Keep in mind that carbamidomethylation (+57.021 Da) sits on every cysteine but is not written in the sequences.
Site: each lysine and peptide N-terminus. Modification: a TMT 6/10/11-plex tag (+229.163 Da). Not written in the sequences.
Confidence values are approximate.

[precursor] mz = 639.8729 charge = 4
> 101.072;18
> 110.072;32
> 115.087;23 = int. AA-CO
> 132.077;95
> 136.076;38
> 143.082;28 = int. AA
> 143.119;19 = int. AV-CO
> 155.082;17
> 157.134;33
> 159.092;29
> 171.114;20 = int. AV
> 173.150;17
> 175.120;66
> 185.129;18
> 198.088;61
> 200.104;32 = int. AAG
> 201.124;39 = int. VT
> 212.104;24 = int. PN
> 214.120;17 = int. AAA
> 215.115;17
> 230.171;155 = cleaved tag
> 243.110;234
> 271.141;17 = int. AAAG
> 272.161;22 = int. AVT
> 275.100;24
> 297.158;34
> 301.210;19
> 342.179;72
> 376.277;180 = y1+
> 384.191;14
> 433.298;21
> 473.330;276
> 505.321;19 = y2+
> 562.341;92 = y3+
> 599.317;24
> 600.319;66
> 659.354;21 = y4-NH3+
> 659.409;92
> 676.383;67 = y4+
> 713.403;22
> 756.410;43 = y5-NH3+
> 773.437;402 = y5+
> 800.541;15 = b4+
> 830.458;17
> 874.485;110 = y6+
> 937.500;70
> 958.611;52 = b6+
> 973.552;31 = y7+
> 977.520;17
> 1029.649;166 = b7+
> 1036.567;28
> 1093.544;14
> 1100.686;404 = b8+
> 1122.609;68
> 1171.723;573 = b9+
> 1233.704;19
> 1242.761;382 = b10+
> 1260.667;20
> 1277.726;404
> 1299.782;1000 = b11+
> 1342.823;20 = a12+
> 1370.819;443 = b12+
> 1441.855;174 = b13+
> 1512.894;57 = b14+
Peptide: KAAAGTAAAAGAAAAVTPNGEK
Match probability: 99%
Modifications: only the fixed ones | Chemical formula: C102[13C]12H193N28[15N]3O34 | Mass error: -0.6 ppm | Bond coverage: 17 of 21 | Organism: Cupriavidus necator

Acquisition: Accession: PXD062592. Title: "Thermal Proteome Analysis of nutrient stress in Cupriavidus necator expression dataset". Sampled organism(s): Cupriavidus necator H16. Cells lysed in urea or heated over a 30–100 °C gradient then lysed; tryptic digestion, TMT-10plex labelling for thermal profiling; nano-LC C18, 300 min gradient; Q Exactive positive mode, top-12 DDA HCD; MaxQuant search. Recorded for this sample: strain: H16; material: cells. Cleavage enzyme: trypsin. MS instrument: Q Exactive. Note that fragments of known charge are reported as if singly charged.